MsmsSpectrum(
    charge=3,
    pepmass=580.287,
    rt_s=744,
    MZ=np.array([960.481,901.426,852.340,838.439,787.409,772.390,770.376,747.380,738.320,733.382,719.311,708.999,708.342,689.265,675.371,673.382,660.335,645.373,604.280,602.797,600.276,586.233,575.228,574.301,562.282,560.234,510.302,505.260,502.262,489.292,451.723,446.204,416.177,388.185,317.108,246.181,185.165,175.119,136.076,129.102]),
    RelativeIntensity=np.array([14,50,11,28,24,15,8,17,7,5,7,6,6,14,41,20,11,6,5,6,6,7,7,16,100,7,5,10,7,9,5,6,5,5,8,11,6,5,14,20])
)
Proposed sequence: VINKDSDEYIGSGDVK
Reliability: 90%
Modified residues: none; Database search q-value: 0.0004; Source protein: 2-oxoglutarate dehydrogenase, mitochondrial (PPAR00522_LOCUS21743, A0A7S0YTI5); Residues: 320-335; Order not shown by the fragments: V1-D7, S12-D14, V15-K16
Identified fragments: 129.102 (y1-18), 136.076 (immonium Y), 185.165 (a2), 246.181 (y2), 317.108 (GSGD internal), 505.260 (y5), 562.282 (y6), 675.371 (y7), 772.390 (b7), 838.439 (y8), 901.426 (b8)

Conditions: The sample was obtained from Polytomella sp. SAG 198.80. Experimental condition: strain: SAG 198.80; material: cells; medium: HAP medium with acetate (1 gC/L); time: exponential growth phase. The peptides result from digestion with trypsin. Source instrument: Q Exactive HF.